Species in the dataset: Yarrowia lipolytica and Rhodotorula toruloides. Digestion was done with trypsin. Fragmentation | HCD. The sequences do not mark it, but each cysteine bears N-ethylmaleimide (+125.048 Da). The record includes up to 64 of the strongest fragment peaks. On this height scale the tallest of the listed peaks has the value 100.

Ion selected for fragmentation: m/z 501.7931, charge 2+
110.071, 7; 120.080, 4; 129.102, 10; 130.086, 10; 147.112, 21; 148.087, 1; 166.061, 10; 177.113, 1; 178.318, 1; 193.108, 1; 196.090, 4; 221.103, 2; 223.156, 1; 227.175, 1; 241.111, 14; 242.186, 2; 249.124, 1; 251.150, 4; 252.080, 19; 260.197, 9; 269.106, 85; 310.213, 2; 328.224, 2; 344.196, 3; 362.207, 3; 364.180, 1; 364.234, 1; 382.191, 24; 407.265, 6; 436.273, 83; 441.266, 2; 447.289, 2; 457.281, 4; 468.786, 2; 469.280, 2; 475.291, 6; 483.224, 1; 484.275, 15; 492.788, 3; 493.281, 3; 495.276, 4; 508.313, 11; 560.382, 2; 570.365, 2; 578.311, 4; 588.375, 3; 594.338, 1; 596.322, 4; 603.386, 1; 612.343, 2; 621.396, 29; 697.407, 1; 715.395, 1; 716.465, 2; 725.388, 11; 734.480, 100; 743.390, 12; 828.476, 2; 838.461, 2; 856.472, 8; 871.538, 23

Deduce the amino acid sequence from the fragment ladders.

Precursor (2+) at m/z 501.7931: neutral mass 1001.572 Da.

y ions read from the C-terminal end; the starting point is water plus a proton (19.018):
y1 147.112: +128.094 = K
y2 260.197: +113.085 = L/I
y3 407.265: +147.068 = F
y4 508.313: +101.048 = T
y5 621.396: +113.083 = L/I
y6 734.480: +113.084 = L/I
y7 871.538: +137.058 = H
MH+ minus the last y ion: 131.04 = M

With a proton (1.007) as the starting point, the b ladder from the N-terminus reads:
b2 269.106: +268.099 = a gap consistent with H + M
b3 382.191: +113.085 = L/I
b4 495.276: +113.085 = L/I
b5 596.322: +101.046 = T
b6 743.390: +147.068 = F
b7 856.472: +113.082 = L/I
Remaining mass between the last b ion and MH+ - H2O: 128.10 = K

MHLLTFLK is the matched peptide, and its calculated mass is 1001.573 Da. Telling L from I takes more than these masses.

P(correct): 0.99
Explained peaks: y6 (734.480), b2 (269.106), y7^2 (436.273), y5 (621.396), b3 (382.191), y7 (871.538), y1 (147.112), a2 (241.111), b6 (743.390), y4 (508.313), y1-H2O (129.102), y1-NH3 (130.086), y2 (260.197), b7 (856.472), Imm-H (110.071), y3 (407.265), internal-LLTF (475.291), b5-H2O (578.311), b4 (495.276), b5 (596.322), internal-HL (251.150), Imm-F (120.080), p-NH3^2 (493.281), p-H2O^2 (492.788), internal-LTF (362.207), internal-LTF-H2O (344.196), a7 (828.476), internal-LLT (328.224), y6-H2O (716.465), b7-H2O (838.461), internal-LLT-H2O (310.213), y2-H2O (242.186), internal-HL-CO (223.156), a6 (715.395), b3-H2O (364.180), internal-LL (227.175), y5-H2O (603.386), internal-HLL (364.234), internal-TF (249.124)